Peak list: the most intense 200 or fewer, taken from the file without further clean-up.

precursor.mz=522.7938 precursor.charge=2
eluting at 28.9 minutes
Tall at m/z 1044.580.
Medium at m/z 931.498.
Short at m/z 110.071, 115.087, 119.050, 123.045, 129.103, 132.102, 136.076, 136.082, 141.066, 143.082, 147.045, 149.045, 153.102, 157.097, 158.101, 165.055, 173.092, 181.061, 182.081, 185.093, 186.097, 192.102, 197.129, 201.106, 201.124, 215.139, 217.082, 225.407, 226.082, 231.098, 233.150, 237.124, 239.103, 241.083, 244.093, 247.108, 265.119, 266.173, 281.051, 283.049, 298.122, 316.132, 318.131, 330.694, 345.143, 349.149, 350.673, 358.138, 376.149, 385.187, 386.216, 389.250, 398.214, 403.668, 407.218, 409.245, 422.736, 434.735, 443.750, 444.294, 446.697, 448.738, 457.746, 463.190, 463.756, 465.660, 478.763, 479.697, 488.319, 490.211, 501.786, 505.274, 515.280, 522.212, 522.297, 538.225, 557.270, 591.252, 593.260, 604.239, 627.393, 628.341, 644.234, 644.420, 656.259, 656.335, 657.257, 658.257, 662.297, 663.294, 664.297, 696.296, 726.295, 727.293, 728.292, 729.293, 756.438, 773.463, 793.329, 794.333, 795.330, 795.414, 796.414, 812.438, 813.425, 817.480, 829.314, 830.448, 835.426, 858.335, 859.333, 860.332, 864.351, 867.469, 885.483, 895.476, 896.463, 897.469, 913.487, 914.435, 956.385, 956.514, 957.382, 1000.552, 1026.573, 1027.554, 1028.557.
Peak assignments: 132.102 [y1+], 233.150 [y2+], 389.250 [y3+], 488.319 [y4+], 644.420 [y5+], 773.463 [y6+], 143.082 [b2+], 557.270 [b5+], 656.335 [b6+], 812.438 [b7+], 913.487 [b8+], 215.139 [y2-H2O+], 627.393 [y5-NH3+], 756.438 [y6-NH3+], 885.483 [y7-NH3+], 956.514 [y8-NH3+], 478.763 [y8-NH3++], 795.414 [b7-NH3+], 398.214 [b7-NH3++], 895.476 [b8-H2O+], 896.463 [b8-NH3+], 448.738 [b8-NH3++], 115.087 [a2+], 628.341 [a6+], 1044.580 [p+], 796.414 [b7-NH3+ iso1], 897.469 [b8-NH3+ iso1]
Suggested sequence: AAEERVRTL, fairly high, 90%
Modified residues: none | Theoretical neutral mass: 1043.5724 Da | Precursor mass error: +0.7 ppm | Explained intensity: 72% | Bond coverage: 7 of 8 | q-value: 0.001 | Source protein: Centriolin (CNTRL, Q7Z7A1) | Residues the ladder does not order: none

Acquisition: Species sampled: Homo sapiens. Experimental condition: material: primary tumor tissue (colon); clinical group: colorectal adenocarcinoma; extract: HLA class I peptides (W6/32 immunoprecipitation). Take into account that no protease digestion was applied to these peptides. The mass spectrometer was Orbitrap Ascend.